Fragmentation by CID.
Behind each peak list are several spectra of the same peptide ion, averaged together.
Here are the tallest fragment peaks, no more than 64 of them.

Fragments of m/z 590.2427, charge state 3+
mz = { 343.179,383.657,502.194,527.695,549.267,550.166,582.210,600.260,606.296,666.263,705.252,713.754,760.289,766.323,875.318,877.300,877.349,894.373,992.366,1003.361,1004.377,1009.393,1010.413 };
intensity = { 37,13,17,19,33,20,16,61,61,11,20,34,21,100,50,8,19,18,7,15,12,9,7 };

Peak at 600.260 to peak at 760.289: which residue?
The separation is 160.029, consistent with cysteine (C) with carbamidomethylation at residue mass 160.031.

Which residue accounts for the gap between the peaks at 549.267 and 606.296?
gap=57.029; residue=glycine (G); residue mass=57.021

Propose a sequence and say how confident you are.
- RWPC(cam)C(cam)DQC(cam)GIC(cam)TR (prob. 99%)

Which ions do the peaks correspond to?
549.267 y4, 606.296 y5, 766.323 y6, 383.657 y6 2+, 894.373 y7, 1009.393 y8, 713.754 y11 2+, 343.179 b2, 600.260 b4, 760.289 b5, 875.318 b6, 1003.361 b7, 502.194 b7 2+, 582.210 b8 2+, 877.349 y7-NH3, 992.366 y8-NH3, 705.252 y11-NH3 2+, 1004.377 b7 M+1

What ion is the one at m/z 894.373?
m/z 894.373, ion y7, the last 7 residues (QCGICTR), charge 1+.